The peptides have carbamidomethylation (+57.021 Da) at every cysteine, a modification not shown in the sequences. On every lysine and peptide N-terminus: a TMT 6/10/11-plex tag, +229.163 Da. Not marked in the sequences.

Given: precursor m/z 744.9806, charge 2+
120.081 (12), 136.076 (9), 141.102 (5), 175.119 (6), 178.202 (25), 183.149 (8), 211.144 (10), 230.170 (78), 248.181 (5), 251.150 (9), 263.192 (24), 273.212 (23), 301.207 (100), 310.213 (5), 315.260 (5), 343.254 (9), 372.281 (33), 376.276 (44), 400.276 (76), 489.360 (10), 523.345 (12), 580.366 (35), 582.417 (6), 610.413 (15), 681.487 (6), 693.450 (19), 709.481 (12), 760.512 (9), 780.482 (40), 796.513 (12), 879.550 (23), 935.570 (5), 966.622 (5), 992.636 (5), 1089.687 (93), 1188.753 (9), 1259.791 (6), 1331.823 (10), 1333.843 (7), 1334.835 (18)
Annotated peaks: 301.207 b1, 1089.687 y8, 230.170 intact tag, 400.276 b2, 376.276 y1, 780.482 y5, 580.366 y3, 372.281 a2, 273.212 a1, 879.550 y6, 693.450 y4, 610.413 b4, 120.081 immonium F, 796.513 b6, 523.345 y2, 709.481 b5, 211.144 internal-PL, 1188.753 y9, 183.149 internal-PL-CO, 582.417 a4, 681.487 a5, 992.636 y7, 310.213 internal-VPL, 966.622 b8
Proposed sequence: AVPLVSLGFK, very high
PTMs: only the fixed ones | Mass error: -1.0 ppm | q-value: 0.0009 | From protein: NADH dehydrogenase [ubiquinone] 1 alpha subcomplex subunit 9, mitochondrial (Ndufa9, Q9DC69) | Protein positions: 225-234 | Species: Mus musculus | Termini: one end was not made by the enzyme | Order not shown by the fragments: none

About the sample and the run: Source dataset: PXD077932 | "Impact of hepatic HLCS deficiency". Sample from Mus musculus. The sample: run type: fraction series; material: liver; genotype: Hlcs floxed; time: 24 h fasted; tmt mix: eGFP-injected control and iCre-injected Hlcs liver knockout; fraction: 24. Protein cleavage by trypsin. The instrument was Orbitrap Fusion Lumos, and the fragmentation method was HCD.